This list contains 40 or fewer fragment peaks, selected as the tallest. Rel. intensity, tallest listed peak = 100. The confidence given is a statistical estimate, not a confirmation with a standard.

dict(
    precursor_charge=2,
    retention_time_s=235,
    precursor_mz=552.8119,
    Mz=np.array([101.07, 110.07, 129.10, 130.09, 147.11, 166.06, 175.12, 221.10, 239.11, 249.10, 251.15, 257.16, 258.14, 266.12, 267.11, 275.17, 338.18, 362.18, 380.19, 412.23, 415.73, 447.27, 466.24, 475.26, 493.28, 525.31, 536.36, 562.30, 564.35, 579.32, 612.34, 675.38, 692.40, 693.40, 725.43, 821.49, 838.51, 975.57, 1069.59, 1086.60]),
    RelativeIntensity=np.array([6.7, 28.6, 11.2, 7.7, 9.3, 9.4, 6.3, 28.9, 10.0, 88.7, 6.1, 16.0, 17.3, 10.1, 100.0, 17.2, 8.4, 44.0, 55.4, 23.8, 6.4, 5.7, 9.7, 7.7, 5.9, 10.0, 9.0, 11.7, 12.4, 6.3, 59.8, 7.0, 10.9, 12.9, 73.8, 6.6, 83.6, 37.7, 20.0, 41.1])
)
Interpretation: EHLISLHQK [99%]
Mods: none
Precursor error: +0.5 ppm
Matched intensity: 83%
Order taken from the database: none
Assigned peaks:
ion	m/z
immonium Q	101.07
immonium H	110.07
y1-H2O	129.10
y1-NH3	130.09
y1	147.11
a2	239.11
b2-H2O	249.10
int HL	251.15
y2-H2O	257.16
y2-NH3	258.14
int HQ	266.12
b2	267.11
y2	275.17
int SLH	338.18
b3-H2O	362.18
b3	380.19
y3	412.23
b7²⁺	415.73
int SLHQ	466.24
b4-H2O	475.26
b4	493.28
y4	525.31
b5-H2O	562.30
y5	612.34
b6-H2O	675.38
y6	725.43
y7-NH3	821.49
y7	838.51
y8	975.57

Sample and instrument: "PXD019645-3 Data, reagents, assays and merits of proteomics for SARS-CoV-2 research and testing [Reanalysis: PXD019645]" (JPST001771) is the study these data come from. Recorded for this sample: material: cells. Digest: trypsin. Tandem mass spectra were obtained on Orbitrap Fusion Lumos.